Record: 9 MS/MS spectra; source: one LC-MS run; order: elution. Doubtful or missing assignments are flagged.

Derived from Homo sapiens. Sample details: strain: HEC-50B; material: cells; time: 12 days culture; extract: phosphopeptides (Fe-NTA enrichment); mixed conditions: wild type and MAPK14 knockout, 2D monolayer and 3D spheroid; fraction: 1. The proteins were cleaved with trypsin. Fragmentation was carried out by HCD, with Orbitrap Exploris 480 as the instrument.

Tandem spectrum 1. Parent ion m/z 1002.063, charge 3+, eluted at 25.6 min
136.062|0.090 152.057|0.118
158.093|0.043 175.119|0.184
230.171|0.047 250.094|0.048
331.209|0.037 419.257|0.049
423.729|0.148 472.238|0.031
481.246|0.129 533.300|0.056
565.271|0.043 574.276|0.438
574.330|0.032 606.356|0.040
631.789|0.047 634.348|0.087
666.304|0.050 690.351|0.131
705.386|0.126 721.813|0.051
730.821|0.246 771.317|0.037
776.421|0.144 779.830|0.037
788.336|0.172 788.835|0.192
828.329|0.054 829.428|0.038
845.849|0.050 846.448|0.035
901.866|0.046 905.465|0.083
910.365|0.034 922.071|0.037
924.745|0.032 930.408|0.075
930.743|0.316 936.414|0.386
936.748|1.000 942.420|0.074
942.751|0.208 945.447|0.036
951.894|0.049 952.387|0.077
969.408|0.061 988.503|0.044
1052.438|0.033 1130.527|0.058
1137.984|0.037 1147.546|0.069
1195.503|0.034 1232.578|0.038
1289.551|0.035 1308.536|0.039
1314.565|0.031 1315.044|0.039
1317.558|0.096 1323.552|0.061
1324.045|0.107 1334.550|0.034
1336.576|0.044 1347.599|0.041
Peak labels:
175.119,y(1)
331.209,y(3)
690.351,y(8)
846.448,y(9)
423.729,y(9)++
481.246,y(10)++
1147.546,y(12)
574.276,y(12)++
631.789,y(13)++
419.257,b(1)
533.300,b(2)
634.348,b(3)
705.386,b(4)
776.421,b(5)
905.465,b(6)
158.093,y(1)-NH3
829.428,y(9)-NH3
472.238,y(10)-H2O++
1130.527,y(12)-NH3
565.271,y(12)-H2O++
666.304,y(14)-H3PO4++
730.821,y(15)-H3PO4++
788.336,y(16)-H3PO4++
845.849,y(17)-H3PO4++
910.365,y(18)-H3PO4++
988.503,b(7)-H3PO4
1232.578,b(9)-H3PO4
1347.599,b(10)-H3PO4
606.356,a(3)
788.835,y(16)-H3PO4++ isotope
Hits:
1. (tmtpro)-NNTAAET(ph)EDDES(ph)DGEDRGGGTSGVR via the M+1 peak - confident

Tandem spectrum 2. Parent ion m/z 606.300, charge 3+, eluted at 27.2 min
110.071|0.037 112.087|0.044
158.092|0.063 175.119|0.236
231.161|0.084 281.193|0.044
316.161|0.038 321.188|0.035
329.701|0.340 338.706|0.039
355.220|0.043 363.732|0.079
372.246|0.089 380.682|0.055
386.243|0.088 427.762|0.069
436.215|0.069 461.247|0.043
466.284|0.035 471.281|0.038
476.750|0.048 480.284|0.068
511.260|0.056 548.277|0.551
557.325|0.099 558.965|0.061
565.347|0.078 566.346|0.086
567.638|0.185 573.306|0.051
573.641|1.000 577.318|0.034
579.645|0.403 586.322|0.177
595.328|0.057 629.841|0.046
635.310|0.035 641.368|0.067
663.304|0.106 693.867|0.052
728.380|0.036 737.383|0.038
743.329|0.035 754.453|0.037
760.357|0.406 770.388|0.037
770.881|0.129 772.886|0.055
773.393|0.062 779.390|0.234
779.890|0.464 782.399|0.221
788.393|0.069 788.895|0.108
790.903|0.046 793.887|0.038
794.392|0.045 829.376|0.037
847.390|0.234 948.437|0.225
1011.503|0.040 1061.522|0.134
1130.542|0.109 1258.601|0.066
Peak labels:
175.119,y(1)
461.247,y(4)
548.277,y(5)
663.304,y(6)
760.357,y(7)
380.682,y(7)++
847.390,y(8)
948.437,y(9)
1061.522,y(10)
231.161,b(1)++
635.310,b(8)++
158.092,y(1)-NH3
316.161,y(3)-NH3
743.329,y(7)-NH3
829.376,y(8)-H2O
1130.542,y(11)-H3PO4
1258.601,y(12)-H3PO4
329.701,b(3)-H3PO4++
386.243,b(4)-H3PO4++
476.750,b(5)-H2O++
480.284,b(6)-H3PO4++
586.322,b(8)-H3PO4++
629.841,b(9)-H3PO4++
693.867,b(10)-H3PO4++
737.383,b(11)-H3PO4++
728.380,a(3)
573.641,p-H3PO4+++
112.087,Imm-R-NH3
Hits:
1. (tmtpro)-RQS(ph)LTSPDSQSAR - confident

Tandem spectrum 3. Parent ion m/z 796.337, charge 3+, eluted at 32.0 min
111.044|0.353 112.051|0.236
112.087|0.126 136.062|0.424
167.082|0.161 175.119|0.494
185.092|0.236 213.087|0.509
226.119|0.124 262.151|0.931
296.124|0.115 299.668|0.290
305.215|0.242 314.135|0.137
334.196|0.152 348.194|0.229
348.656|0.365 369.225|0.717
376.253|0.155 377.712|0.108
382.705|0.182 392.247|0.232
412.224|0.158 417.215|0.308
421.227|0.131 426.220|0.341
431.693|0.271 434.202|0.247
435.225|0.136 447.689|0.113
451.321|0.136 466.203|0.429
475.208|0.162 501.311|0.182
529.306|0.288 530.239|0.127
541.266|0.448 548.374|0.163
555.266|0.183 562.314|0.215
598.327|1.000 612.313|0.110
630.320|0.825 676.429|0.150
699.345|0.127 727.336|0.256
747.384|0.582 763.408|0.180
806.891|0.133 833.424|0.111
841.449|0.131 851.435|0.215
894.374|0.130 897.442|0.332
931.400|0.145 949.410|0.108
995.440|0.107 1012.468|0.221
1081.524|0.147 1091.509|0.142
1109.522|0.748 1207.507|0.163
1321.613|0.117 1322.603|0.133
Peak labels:
175.119,y(1)
262.151,y(2)
434.202,y(4)
630.320,y(6)
894.374,y(8)
447.689,y(8)++
1207.507,y(11)
392.247,b(1)
529.306,b(2)
348.656,b(3)++
612.313,y(6)-H2O
699.345,y(7)-H3PO4
897.442,y(9)-H3PO4
1012.468,y(10)-H3PO4
1109.522,y(11)-H3PO4
555.266,y(11)-H3PO4++
1321.613,y(13)-H3PO4
598.327,b(3)-H3PO4
299.668,b(3)-H3PO4++
348.194,b(4)-H3PO4++
431.693,b(5)-H2O++
949.410,b(6)-H2O
435.225,b(6)-H3PO4++
475.208,b(6)-H2O++
1081.524,b(8)-H3PO4
541.266,b(8)-H3PO4++
501.311,a(2)
167.082,internal PS-H2O
185.092,internal PS
213.087,internal PD
296.124,internal PDT-H2O
314.135,internal PDT
112.087,Imm-R-NH3
305.215,whole tag
Hits:
1. (tmtpro)-SHS(ph)PSSPDPDTPS(ph)PVGDSR via the M+1 peak - confident

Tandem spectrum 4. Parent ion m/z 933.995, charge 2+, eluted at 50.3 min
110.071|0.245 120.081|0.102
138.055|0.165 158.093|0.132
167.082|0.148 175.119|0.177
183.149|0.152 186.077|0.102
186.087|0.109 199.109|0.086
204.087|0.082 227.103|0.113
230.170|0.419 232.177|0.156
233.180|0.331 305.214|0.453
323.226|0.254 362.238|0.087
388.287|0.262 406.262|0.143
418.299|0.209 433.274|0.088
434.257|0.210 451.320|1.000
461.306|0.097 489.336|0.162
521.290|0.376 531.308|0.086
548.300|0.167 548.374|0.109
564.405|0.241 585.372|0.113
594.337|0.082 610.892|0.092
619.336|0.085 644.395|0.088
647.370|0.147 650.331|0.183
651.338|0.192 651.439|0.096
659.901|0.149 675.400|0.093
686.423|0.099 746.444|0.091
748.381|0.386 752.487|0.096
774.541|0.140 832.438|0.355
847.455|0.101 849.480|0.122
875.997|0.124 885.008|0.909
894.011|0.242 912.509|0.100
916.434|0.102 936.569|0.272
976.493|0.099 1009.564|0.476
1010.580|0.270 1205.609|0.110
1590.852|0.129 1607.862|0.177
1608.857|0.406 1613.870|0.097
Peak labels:
451.320,y(1)
564.405,y(2)
651.439,y(3)
752.487,y(4)
936.569,y(6)
406.262,b(1)
521.290,b(2)
650.331,b(3)
832.438,b(5)-H3PO4
305.214,whole tag
651.338,b(3) isotope
Hits:
1. (tmtpro)-TDEIS(ph)PSTSLK(tmtpro) via the M+1 peak - fairly confident

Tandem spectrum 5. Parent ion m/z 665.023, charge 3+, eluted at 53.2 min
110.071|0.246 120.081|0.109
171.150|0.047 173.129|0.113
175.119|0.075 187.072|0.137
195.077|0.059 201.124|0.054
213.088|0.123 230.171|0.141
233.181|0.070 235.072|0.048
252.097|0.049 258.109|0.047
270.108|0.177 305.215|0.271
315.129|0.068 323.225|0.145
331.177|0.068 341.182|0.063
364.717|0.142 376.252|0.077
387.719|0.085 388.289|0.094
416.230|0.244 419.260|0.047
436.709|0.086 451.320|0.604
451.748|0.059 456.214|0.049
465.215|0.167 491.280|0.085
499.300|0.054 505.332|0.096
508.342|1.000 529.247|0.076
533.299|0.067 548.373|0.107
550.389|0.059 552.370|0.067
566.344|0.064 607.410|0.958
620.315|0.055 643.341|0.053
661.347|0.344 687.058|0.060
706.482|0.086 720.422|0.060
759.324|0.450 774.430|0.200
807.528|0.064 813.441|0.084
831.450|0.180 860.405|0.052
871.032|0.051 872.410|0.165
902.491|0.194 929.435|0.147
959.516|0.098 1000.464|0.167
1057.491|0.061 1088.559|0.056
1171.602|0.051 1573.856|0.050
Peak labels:
451.320,y(1)
508.342,y(2)
607.410,y(3)
706.482,y(4)
807.528,y(5)
376.252,b(1)
759.324,b(4)
872.410,b(5)
929.435,b(6)
1000.464,b(7)
1057.491,b(8)
661.347,b(4)-H3PO4
774.430,b(5)-H3PO4
831.450,b(6)-H3PO4
902.491,b(7)-H3PO4
959.516,b(8)-H3PO4
1088.559,b(9)-H3PO4
173.129,internal TV-CO
187.072,internal GE
201.124,internal TV
258.109,internal AGE
315.129,internal GAGE
305.215,whole tag
Hits:
1. (tmtpro)-AS(ph)TDLGAGETVVGK(tmtpro) - leaning
2. (tmtpro)-AST(ph)DLGAGETVVGK(tmtpro) - doubtful

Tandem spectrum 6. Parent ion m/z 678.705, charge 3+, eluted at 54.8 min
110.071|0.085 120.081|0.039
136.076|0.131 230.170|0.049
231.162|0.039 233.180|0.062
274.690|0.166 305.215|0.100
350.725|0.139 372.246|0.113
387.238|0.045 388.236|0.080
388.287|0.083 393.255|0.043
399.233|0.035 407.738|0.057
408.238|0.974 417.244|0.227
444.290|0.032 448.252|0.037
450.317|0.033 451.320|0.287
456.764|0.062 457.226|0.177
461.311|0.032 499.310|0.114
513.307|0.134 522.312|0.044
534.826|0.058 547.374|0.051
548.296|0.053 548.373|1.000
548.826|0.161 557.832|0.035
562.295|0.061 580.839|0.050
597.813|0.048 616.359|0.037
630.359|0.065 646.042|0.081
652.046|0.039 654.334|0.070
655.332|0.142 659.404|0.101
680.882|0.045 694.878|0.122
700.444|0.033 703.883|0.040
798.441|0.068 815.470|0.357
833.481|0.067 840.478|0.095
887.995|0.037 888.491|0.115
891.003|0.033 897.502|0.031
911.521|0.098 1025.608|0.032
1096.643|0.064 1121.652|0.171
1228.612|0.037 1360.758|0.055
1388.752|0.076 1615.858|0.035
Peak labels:
451.320,y(1)
548.373,y(2)
274.690,y(2)++
840.478,y(4)
911.521,y(5)
1121.652,y(7)
461.311,b(1)
231.162,b(1)++
457.226,b(5)++
562.295,b(7)++
597.813,b(8)++
659.404,y(3)-H2O
700.444,b(4)-H3PO4
350.725,b(4)-H3PO4++
815.470,b(5)-H3PO4
408.238,b(5)-H3PO4++
456.764,b(6)-H3PO4++
1025.608,b(7)-H3PO4
513.307,b(7)-H3PO4++
1096.643,b(8)-H3PO4
548.826,b(8)-H3PO4++
630.359,b(9)-H3PO4++
1388.752,b(10)-H3PO4
694.878,b(10)-H3PO4++
646.042,p-H3PO4+++
136.076,Imm-Y
305.215,whole tag
Hits:
1. (tmtpro)-RIGS(ph)DPLAYEPK(tmtpro) - confident

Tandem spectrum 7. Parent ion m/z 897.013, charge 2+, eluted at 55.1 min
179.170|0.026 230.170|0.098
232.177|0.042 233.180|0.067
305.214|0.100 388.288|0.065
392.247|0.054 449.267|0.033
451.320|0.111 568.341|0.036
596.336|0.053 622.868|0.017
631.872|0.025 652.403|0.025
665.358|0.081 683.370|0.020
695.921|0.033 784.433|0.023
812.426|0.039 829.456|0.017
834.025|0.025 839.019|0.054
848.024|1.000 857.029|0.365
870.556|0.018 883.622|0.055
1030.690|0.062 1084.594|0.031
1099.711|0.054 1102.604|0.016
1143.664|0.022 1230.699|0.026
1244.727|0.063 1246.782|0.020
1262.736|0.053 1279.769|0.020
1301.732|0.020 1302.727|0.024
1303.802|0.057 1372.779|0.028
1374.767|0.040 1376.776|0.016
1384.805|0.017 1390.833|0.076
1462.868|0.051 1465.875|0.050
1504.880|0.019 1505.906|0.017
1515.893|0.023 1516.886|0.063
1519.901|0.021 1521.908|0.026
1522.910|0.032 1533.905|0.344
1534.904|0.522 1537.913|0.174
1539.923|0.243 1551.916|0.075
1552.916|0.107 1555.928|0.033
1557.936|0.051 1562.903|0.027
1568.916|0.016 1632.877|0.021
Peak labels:
451.320,y(1)
883.622,y(2)
1030.690,y(3)
392.247,b(1)
449.267,b(2)
596.336,b(3)
1099.711,y(4)-H3PO4
1246.782,y(5)-H3PO4
1303.802,y(6)-H3PO4
652.403,y(6)-H3PO4++
665.358,b(4)-H3PO4
812.426,b(5)-H3PO4
1244.727,b(6)-H3PO4
622.868,b(6)-H3PO4++
568.341,a(3)
848.024,p-H3PO4++
305.214,whole tag
Hits:
1. (tmtpro)-SGFS(ph)FK(tmtpro)K(tmtpro) - confident

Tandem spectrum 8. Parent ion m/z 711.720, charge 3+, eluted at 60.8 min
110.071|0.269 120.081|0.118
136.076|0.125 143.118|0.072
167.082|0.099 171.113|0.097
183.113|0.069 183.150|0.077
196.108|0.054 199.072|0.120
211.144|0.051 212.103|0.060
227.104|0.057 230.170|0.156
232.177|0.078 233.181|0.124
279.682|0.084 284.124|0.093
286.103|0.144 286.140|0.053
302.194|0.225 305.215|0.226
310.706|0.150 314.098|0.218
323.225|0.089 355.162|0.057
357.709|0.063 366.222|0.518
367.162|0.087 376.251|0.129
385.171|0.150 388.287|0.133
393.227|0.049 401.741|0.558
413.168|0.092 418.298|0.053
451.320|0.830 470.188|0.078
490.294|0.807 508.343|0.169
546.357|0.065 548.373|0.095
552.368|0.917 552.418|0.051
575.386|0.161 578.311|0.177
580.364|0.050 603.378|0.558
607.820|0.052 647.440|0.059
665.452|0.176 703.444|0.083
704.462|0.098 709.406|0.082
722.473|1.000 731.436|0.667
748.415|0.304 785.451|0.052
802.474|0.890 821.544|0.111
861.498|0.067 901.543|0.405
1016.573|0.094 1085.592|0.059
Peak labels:
451.320,y(1)
552.368,y(2)
665.452,y(3)
722.473,y(4)
821.544,y(5)
376.251,b(1)
490.294,b(2)
603.378,b(3)
731.436,b(4)
802.474,b(5)
901.543,b(6)
1016.573,b(7)
647.440,y(3)-H2O
704.462,y(4)-H2O
785.451,b(5)-NH3
1085.592,b(8)-H3PO4
575.386,a(3)
703.444,a(4)
143.118,internal AV-CO
171.113,internal AV
286.140,internal AVD
305.215,whole tag
Hits:
1. (tmtpro)-ANIQAVDS(ph)EVGLTK(tmtpro) - confident

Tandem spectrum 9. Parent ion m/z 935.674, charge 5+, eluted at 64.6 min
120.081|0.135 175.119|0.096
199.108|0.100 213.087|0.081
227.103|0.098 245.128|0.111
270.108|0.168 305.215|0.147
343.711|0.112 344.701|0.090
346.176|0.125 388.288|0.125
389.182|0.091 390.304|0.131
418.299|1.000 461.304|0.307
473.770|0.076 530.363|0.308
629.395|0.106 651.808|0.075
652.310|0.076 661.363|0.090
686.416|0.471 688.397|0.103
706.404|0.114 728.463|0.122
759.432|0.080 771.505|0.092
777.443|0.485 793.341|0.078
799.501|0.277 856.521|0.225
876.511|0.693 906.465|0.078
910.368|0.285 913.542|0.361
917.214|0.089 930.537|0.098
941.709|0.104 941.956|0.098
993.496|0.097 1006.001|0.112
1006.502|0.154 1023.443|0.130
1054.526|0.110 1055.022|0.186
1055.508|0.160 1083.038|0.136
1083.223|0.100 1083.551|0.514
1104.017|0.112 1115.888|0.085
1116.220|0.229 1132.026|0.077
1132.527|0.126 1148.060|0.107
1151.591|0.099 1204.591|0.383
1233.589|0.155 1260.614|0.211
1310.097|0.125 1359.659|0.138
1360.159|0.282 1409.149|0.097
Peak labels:
175.119,y(1)
661.363,y(7)
906.465,y(10)
993.496,y(11)
1204.591,y(13)
1132.026,y(22)++
1115.888,y(29)+++
418.299,b(1)
629.395,b(3)
686.416,b(4)
799.501,b(5)
856.521,b(6)
913.542,b(7)
1006.001,y(20)-H3PO4++
1054.526,y(21)-H3PO4++
1083.038,y(22)-H3PO4++
1260.614,y(25)-H3PO4++
1359.659,y(27)-H3PO4++
390.304,a(1)
771.505,a(5)
199.108,internal PT
213.087,internal PN(deam)
227.103,internal PE
245.128,internal FP
270.108,internal GPN(deam)
530.363,internal PK(tmtpro)
728.463,internal PK(tmtpro)PT
120.081,Imm-F
305.215,whole tag
1006.502,y(20)-H3PO4++ isotope
1055.022,y(21)-H3PO4++ isotope
1116.220,y(29)+++ isotope
1132.527,y(22)++ isotope
1360.159,y(27)-H3PO4++ isotope
Hits:
1. (tmtpro)-LPNGLGGPN(deam)GFPK(tmtpro)PTPEEGPPELNRQS(ph)PNSSSAAASVASR - leaning
2. (tmtpro)-LPNGLGGPNGFPK(tmtpro)PTPEEGPPELNRQS(ph)PNSSSAAASVASR via the M+1 peak - doubtful